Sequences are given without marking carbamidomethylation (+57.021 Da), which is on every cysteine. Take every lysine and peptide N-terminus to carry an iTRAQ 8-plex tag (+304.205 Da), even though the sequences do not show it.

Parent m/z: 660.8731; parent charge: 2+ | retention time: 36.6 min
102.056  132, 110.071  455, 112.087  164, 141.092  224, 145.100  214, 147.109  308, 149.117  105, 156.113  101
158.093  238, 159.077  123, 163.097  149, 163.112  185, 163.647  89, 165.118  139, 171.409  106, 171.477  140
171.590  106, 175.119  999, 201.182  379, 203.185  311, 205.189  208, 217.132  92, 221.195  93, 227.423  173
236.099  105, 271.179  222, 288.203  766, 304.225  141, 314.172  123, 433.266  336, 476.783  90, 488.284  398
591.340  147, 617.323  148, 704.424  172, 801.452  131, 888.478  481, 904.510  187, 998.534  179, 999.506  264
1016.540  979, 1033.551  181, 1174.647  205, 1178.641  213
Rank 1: QSALEAELR (toss-up); QSALEAEIR (toss-up)
I/L variants: identical fragment masses.
What each peak is under the best match:
102.056 → imm. E
112.087 → imm. R-NH3
158.093 → y1-NH3
159.077 → int(SA)
175.119 → y1
271.179 → y2-NH3
288.203 → y2
314.172 → int(ALE)
433.266 → b1
488.284 → y4
591.340 → b3
617.323 → y5
704.424 → b4
801.452 → y7
888.478 → y8
904.510 → b6
1033.551 → b7

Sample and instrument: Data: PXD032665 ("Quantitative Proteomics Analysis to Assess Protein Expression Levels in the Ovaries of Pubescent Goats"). Origin (species): Capra hircus. Recorded for this sample: strain: Anhui white goat; material: ovary; itraq mix: prepubertal and pubertal ovaries. The protein sample was treated with trypsin for digestion. These spectra were measured on Q Exactive HF.